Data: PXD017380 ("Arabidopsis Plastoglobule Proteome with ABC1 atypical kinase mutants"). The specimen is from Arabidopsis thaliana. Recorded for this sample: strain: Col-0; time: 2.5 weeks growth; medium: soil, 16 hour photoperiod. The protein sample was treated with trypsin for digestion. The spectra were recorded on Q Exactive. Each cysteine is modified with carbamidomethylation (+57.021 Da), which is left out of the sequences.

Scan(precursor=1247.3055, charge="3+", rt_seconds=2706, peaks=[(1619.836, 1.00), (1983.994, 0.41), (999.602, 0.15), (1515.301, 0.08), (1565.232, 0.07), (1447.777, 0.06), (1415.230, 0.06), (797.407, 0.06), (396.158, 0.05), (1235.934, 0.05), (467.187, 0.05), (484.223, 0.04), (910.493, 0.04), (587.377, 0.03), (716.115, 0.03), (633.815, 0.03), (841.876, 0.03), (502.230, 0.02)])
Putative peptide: QSQSAPLTVEEQIMTIYTGTNGYLDGLEIGQVRK
Match confidence: 60%
Marked peaks:
484.223	b5-H2O
502.230	b5
999.602	y9
1447.777	y13
1619.836	y29++
1983.994	y18